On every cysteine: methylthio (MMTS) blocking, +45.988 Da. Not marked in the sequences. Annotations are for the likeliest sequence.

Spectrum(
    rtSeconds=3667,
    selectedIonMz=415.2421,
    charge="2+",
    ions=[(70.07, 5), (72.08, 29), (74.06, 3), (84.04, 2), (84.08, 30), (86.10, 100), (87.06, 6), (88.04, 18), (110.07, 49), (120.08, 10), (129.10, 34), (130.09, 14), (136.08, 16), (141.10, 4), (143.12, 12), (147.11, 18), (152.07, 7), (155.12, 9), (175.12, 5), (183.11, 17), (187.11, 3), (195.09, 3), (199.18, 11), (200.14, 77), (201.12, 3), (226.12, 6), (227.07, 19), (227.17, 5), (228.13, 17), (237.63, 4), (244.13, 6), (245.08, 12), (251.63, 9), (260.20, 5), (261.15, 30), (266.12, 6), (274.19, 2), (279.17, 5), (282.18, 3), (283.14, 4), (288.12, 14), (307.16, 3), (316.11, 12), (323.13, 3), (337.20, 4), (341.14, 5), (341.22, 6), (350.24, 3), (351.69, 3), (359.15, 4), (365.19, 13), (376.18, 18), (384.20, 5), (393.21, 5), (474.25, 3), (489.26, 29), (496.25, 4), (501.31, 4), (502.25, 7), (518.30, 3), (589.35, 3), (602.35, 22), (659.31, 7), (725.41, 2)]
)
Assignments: y1 +K at 147.11 | y2 +N at 261.15 | y3 +D at 376.18 | y4 +L at 489.26 | y5 +I at 602.35 | b2 +NL at 228.13 | b3 +I at 341.22 | y1-H2O at 129.10 | y1-NH3 at 130.09 | y2-NH3 at 244.13 | y3-NH3 at 359.15 | a1 at 87.06 | a2 at 200.14 | int LI-CO at 199.18 | int LI at 227.17 | imm(K-NH3) at 84.08 | imm(L/I) at 86.10 | imm(D) at 88.04
Leading candidate: NLILDNK, confident, 99%
Modified residues: none
Chemical formula: C36H64N10O12
Theoretical neutral mass: 828.4705 Da
Mass error: -1.0 ppm
Intensity explained: 55%
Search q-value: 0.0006
Source protein: Ribose-5-phosphate isomerase (RKI1, Q12189)
Protein positions: 84-90
Organism: Saccharomyces cerevisiae
Measured neutral mass: 828.470 Da
Order not fixed by the main ion series: N1-L2

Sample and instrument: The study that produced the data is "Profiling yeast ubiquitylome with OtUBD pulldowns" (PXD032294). The sample was sourced from Saccharomyces cerevisiae. Peptides were produced with trypsin as the protease. Spectra were acquired on Q Exactive.